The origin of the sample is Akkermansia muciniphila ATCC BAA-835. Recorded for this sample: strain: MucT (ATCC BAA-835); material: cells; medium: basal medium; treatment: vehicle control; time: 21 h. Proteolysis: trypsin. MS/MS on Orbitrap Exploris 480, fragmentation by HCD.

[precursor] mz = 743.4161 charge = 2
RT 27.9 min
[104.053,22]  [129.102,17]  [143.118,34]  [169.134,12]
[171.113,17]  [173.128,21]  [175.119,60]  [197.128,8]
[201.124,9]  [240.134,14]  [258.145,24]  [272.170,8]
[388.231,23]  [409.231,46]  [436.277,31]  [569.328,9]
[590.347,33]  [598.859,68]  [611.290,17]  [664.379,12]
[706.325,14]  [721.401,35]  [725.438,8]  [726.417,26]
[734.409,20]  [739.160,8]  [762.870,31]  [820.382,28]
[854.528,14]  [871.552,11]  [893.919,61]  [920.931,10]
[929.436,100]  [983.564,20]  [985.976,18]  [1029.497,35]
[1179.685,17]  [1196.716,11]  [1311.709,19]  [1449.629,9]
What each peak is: 175.119 = y1, 871.552 = y8, 436.277 = y8^2, 1196.716 = y11, 598.859 = y11^2, 664.379 = y12^2, 929.436 = b10, 1311.709 = b13, 854.528 = y8-NH3, 983.564 = y9-NH3, 1179.685 = y11-NH3, 590.347 = y11-NH3^2, 734.409 = precursor-H2O^2, 169.134 = int(PV-CO), 173.128 = int(SL-CO), 197.128 = int(PV), 201.124 = int(SL), 240.134 = int(GSL-H2O), 258.145 = int(GSL), 104.053 = imm M
Candidate: TGMPVEGGSLRLLR 0.45 or TGMPVEGGSLRILR 0.45